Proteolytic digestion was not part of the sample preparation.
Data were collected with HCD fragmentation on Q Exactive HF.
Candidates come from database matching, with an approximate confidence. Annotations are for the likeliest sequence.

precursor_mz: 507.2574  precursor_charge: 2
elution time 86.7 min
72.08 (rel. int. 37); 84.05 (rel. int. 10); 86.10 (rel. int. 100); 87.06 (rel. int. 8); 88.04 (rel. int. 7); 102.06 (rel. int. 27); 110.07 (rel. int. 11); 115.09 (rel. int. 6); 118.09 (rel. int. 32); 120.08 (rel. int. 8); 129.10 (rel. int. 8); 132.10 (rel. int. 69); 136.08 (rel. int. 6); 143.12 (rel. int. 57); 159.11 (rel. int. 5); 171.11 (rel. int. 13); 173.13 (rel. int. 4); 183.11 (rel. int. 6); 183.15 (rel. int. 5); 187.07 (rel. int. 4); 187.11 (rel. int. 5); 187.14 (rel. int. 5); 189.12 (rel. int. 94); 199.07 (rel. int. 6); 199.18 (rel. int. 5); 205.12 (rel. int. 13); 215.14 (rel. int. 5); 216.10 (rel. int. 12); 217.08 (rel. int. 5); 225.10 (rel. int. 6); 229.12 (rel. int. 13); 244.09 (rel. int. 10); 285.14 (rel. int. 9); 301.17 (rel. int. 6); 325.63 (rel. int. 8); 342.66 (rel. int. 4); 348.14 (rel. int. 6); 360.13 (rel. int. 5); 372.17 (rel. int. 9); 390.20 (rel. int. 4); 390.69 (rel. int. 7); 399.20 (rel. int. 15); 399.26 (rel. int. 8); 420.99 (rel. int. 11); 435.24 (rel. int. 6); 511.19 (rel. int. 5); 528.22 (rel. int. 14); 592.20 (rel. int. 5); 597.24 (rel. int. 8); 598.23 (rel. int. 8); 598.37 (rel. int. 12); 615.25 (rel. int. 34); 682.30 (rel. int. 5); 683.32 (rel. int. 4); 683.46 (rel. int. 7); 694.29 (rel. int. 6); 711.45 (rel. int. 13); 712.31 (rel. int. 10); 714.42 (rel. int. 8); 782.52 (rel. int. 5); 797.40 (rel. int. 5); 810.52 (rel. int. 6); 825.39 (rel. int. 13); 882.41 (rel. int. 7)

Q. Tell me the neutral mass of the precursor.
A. Neutral mass: 1012.500 Da; formula: (m/z − 1.00728) × 2.

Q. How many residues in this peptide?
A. A total of 9 residues.

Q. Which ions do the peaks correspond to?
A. 132.10 (y1) | 189.12 (y2) | 399.26 (y4) | 244.09 (b2) | 528.22 (b4) | 615.25 (b5) | 712.31 (b6) | 825.39 (b7) | 882.41 (b8) | 171.11 (y2-H2O) | 511.19 (b4-NH3) | 597.24 (b5-H2O) | 598.23 (b5-NH3) | 694.29 (b6-H2O) | 348.14 (b6-NH3^2) | 87.06 (a1) | 216.10 (a2) | 797.40 (a7) | 225.10 (HS internal) | 285.14 (FH internal) | 372.17 (FHS internal) | 435.24 (HSPI internal) | 84.05 (imm. E-H2O) | 86.10 (imm. L/I) | 102.06 (imm. E) | 110.07 (imm. H) | 120.08 (imm. F)

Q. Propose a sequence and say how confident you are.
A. NEFHSPIGL
Certainty: 0.99